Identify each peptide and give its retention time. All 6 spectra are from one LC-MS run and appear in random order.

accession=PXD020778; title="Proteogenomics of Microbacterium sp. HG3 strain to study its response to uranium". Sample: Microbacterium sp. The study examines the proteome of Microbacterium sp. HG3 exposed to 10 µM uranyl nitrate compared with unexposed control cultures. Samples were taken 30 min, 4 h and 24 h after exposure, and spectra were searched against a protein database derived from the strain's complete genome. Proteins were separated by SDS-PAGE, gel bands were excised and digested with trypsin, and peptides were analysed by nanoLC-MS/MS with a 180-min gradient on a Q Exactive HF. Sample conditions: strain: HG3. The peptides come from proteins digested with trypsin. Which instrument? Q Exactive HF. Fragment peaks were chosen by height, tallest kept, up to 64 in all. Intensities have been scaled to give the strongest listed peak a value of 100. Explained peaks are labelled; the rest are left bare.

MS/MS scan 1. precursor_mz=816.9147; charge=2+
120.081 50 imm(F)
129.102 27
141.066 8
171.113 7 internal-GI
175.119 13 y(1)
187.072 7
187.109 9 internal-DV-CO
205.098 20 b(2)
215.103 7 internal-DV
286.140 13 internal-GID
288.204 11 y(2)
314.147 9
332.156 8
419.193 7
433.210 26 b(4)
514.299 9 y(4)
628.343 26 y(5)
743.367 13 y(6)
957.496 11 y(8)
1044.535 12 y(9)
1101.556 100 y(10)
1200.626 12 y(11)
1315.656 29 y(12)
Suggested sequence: FGIDVGSTLDNPELR [0.99]
Recorded at 79.3 min

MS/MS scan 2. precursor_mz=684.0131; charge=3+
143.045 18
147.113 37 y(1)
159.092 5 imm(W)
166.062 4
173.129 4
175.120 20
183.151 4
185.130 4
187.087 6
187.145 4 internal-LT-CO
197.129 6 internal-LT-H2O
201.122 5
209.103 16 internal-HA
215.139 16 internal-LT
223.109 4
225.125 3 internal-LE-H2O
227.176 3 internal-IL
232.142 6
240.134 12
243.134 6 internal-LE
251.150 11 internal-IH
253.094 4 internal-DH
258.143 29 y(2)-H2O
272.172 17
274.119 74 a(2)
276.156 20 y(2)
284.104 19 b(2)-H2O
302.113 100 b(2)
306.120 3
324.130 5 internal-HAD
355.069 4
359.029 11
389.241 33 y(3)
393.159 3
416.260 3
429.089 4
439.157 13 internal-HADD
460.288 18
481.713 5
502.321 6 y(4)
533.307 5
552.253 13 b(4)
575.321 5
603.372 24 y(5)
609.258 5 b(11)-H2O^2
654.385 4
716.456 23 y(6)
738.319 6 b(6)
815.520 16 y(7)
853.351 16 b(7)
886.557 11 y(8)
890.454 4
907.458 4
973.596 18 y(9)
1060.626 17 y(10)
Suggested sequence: DWIHADDHSSAVLTILEK [0.99]
Recorded at 79.0 min

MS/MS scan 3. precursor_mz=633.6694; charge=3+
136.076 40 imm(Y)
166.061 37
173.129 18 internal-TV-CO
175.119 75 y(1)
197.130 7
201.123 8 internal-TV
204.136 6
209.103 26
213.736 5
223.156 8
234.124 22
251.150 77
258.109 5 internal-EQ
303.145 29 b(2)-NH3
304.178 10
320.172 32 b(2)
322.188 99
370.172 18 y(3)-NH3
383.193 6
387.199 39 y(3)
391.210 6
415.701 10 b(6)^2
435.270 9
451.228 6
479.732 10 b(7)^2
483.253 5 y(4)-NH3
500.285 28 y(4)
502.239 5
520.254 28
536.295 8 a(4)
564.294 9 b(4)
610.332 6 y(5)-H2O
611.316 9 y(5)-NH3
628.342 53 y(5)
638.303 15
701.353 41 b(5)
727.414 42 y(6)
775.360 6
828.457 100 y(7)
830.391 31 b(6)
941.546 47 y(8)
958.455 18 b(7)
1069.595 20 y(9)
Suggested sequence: YRPFHEQITVQLPDR [0.99]
Recorded at 43.4 min

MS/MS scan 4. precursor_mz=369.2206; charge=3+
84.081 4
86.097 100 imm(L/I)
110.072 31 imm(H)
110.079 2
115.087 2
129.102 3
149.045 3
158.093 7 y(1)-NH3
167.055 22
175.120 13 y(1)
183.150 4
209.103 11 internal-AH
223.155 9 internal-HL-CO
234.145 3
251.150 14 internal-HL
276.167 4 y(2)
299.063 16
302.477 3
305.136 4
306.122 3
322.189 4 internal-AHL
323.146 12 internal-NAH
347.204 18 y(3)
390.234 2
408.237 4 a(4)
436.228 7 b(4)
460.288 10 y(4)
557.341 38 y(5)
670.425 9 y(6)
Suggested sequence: LNAHLPLATR [0.99]
Recorded at 26.9 min

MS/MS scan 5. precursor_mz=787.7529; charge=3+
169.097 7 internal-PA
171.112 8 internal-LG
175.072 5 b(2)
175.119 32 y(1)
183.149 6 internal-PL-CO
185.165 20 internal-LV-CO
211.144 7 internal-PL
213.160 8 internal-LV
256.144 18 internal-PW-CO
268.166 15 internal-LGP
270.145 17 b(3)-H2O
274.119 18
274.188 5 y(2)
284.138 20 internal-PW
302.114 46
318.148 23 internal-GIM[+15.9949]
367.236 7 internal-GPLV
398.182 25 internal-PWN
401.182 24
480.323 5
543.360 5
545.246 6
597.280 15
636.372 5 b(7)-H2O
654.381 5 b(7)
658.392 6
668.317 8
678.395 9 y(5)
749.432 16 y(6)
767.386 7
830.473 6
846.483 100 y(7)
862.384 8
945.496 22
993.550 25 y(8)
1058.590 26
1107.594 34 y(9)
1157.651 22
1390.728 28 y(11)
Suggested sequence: SSLGPLVGIM[+15.9949]PWNFPAYQIVR [0.99]
Recorded at 115.2 min

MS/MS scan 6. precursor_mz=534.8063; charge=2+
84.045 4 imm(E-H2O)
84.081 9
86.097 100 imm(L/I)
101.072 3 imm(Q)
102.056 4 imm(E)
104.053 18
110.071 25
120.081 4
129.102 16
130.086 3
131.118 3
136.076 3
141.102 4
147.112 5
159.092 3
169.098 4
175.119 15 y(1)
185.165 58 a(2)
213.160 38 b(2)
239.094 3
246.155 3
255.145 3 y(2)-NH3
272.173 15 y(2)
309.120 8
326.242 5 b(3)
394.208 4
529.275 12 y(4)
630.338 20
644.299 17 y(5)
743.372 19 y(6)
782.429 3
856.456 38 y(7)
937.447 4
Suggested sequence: VILVDQEPR [0.99]
Recorded at 32.0 min